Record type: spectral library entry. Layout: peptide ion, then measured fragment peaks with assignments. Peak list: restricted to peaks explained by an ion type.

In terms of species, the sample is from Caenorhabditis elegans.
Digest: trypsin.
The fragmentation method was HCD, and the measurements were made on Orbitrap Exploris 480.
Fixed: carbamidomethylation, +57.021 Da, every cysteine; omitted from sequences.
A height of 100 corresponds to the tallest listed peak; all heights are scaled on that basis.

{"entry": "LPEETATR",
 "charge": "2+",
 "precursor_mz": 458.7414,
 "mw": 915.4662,
 "productMz": [158.092, 175.118, 183.148, 199.106, 211.142, 227.101, 276.165, 340.183, 347.202, 356.143, 393.190, 402.196, 448.249, 449.732, 450.232, 559.280, 577.290, 688.320, 706.332, 803.385],
 "y": [1.32, 5.71, 8.28, 10.47, 5.85, 13.50, 2.37, 1.07, 3.48, 4.13, 8.20, 100.00, 11.61, 1.24, 1.35, 2.33, 29.59, 4.25, 44.58, 26.39],
 "annotation": ["y1-NH3", "y1", "a2", "internal PE-CO", "b2", "internal PE", "y2", "b3", "y3", "internal PEE", "y7-H2O++", "y7++", "y4", "precursor-H2O++", "precursor-H2O++ isotope", "y5-H2O", "y5", "y6-H2O", "y6", "y7"]}
Assignment confidence: confident

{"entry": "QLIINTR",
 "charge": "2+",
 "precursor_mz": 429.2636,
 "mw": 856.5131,
 "productMz": [158.092, 175.118, 199.180, 214.154, 216.096, 224.138, 225.121, 227.174, 242.148, 252.149, 259.140, 276.164, 308.692, 337.222, 338.207, 341.216, 355.234, 373.181, 390.207, 420.256, 486.267, 503.290, 599.352, 616.374, 729.459],
 "y": [1.38, 10.77, 10.03, 28.54, 1.76, 30.08, 4.40, 4.92, 9.03, 2.92, 2.65, 7.97, 4.05, 6.38, 4.62, 1.49, 2.85, 8.30, 48.41, 92.14, 3.46, 93.07, 3.53, 100.00, 12.47],
 "annotation": ["y1-NH3", "y1", "internal LI-CO", "a2", "internal NT", "b2-H2O", "b2-NH3", "internal LI", "b2", "y4++", "y2-NH3", "y2", "y5++", "b3-H2O", "b3-NH3", "internal IIN", "b3", "y3-NH3", "y3", "precursor-H2O++", "y4-NH3", "y4", "y5-NH3", "y5", "y6"]}
Assignment confidence: confident